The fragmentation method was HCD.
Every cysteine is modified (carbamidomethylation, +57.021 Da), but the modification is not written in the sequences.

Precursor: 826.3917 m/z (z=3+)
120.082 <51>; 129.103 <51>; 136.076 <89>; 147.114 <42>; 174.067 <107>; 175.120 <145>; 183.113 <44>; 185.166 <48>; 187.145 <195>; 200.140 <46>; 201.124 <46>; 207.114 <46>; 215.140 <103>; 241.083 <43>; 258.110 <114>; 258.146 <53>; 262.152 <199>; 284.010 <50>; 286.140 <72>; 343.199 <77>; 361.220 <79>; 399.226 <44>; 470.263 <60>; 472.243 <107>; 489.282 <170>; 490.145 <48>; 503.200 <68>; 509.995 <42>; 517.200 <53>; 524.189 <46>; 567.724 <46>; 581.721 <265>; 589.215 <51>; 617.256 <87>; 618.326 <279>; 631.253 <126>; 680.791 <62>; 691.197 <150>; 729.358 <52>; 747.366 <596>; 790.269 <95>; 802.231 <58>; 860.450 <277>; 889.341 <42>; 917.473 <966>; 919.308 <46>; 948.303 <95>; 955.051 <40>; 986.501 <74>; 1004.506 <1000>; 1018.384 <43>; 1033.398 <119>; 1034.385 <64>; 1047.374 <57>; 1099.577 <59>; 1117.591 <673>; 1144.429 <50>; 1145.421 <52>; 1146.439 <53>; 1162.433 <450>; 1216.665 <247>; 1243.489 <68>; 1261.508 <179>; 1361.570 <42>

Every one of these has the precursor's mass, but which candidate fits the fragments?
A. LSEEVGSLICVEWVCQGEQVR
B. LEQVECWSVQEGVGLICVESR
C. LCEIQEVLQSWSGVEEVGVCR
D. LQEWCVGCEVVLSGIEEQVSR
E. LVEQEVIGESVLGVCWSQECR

LQEWCVGCEVVLSGIEEQVSR, listed as D.

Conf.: fairly high, 90%
Interpreted peaks:
mz,ion
175.120,y1
262.152,y2
361.220,y3
489.282,y4
618.326,y5
747.366,y6
860.450,y7
917.473,y8
1004.506,y9
1117.591,y10
1216.665,y11
729.358,y6-H2O
986.501,y9-H2O
1099.577,y10-H2O
343.199,a3
183.113,internal LS-H2O
201.124,internal LS
258.110,internal QE
258.146,internal LSG